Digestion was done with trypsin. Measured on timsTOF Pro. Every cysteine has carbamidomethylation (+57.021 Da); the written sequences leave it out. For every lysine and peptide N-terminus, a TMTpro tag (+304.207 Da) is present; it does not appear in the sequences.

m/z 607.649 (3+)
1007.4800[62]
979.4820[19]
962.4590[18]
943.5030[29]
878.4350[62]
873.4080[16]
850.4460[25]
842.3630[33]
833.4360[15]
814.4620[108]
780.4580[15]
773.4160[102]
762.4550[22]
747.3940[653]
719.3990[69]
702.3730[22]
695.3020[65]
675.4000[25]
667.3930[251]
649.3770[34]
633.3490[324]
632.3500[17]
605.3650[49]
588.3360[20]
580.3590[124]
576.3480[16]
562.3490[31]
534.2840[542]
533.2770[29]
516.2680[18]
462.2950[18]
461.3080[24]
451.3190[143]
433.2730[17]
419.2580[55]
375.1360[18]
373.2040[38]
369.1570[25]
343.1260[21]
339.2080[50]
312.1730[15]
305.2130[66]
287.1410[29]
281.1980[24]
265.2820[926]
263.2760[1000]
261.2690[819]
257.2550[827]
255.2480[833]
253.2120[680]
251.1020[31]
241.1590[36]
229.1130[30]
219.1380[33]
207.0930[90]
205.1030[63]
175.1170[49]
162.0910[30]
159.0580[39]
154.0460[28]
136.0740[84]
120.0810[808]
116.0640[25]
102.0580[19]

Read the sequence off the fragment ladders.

For the precursor at m/z 607.649 in charge state 3+, the neutral mass is 1819.925 Da.

y series, read from the C-terminus, starting from water plus a proton (19.018):
y1 451.3190: +432.3012 = K(+304.21)
y2 580.3590: +129.0400 = E
y3 667.3930: +87.0340 = S
y4 814.4620: +147.0690 = F
y5 943.5030: +129.0410 = E
Last y ion to MH+: 877.43 = an unassigned stretch

b ladder, starting at 1.007 for a proton, read from the N-terminus:
b1 419.2580: +418.2507 = N with the terminal +304.21
b2 534.2840: +115.0260 = D
b3 633.3490: +99.0650 = V
b4 747.3940: +114.0450 = N
b5 878.4350: +131.0410 = M
b6 1007.4800: +129.0450 = E

Peptide: NDVNMEFSEK | calculated mass: 1819.927 Da.

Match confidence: very strong
Matched peaks:
120.0810 → F immonium
747.3940 → b_4
534.2840 → b_2
633.3490 → b_3
667.3930 → y_3
451.3190 → y_1
580.3590 → y_2
814.4620 → y_4
719.3990 → a_4
305.2130 → intact tag
1007.4800 → b_6
878.4350 → b_5
419.2580 → b_1
649.3770 → y_3-H2O
562.3490 → y_2-H2O
943.5030 → y_5
979.4820 → a_6
516.2680 → b_2-H2O